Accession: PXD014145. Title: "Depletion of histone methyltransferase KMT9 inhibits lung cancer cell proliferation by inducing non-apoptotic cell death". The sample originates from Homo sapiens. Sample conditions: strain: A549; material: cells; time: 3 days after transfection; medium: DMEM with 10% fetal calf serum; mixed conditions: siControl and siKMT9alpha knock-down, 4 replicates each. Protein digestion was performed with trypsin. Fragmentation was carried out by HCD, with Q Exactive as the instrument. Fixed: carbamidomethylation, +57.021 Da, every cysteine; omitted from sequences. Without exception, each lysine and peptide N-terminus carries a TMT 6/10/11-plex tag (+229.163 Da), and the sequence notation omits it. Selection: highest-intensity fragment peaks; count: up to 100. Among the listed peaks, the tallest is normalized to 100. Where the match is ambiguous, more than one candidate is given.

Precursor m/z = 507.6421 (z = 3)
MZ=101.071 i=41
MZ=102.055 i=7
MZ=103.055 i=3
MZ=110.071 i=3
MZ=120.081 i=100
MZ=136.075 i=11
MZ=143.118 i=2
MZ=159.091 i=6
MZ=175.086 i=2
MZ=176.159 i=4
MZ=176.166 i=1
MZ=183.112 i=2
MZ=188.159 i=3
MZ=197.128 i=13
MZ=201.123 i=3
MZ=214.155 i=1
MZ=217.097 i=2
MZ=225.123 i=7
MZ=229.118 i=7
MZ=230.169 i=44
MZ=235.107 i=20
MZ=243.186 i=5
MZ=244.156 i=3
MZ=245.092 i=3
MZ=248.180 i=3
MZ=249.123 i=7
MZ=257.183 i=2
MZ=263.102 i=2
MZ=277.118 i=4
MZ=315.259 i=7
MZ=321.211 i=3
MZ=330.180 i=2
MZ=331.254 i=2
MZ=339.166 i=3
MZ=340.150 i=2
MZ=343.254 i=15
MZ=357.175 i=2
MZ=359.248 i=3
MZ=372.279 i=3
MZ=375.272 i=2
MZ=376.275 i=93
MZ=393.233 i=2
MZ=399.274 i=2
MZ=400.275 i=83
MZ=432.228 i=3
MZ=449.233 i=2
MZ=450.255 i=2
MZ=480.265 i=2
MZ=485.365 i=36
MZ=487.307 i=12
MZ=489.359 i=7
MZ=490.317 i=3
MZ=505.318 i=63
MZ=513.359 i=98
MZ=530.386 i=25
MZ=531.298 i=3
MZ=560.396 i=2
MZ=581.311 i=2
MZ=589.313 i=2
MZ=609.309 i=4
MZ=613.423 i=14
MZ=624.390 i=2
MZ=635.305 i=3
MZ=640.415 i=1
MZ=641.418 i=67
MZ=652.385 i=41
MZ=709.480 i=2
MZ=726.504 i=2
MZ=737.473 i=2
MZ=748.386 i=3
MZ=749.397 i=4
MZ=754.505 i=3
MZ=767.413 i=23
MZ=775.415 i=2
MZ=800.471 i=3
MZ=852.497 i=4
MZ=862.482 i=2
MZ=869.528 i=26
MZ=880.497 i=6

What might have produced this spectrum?
LGIQLDFEK (confident)

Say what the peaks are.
[(376.275, "y1"), (505.318, "y2"), (652.385, "y3"), (767.413, "y4"), (880.497, "y5"), (343.254, "b1"), (400.275, "b2"), (513.359, "b3"), (641.418, "b4"), (754.505, "b5"), (869.528, "b6"), (359.248, "y1-NH3"), (487.307, "y2-H2O"), (244.156, "y2-H2O^2"), (749.397, "y4-H2O"), (862.482, "y5-H2O"), (624.390, "b4-NH3"), (737.473, "b5-NH3"), (852.497, "b6-NH3"), (315.259, "a1"), (372.279, "a2"), (485.365, "a3"), (613.423, "a4"), (726.504, "a5"), (201.123, "int(LD-CO)"), (229.118, "int(LD)"), (235.107, "int(DF-CO)"), (249.123, "int(FE-CO)"), (263.102, "int(DF)"), (277.118, "int(FE)"), (357.175, "int(QLD)"), (101.071, "Q immonium"), (102.055, "E immonium"), (120.081, "F immonium"), (230.169, "tag ion")]

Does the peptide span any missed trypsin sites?
It has none.

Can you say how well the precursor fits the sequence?
theoretical_mz=507.6411; error=+1.9 ppm.

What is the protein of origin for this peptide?
Structural maintenance of chromosomes protein 1A (SMC1A, Q14683), residues 817 to 825.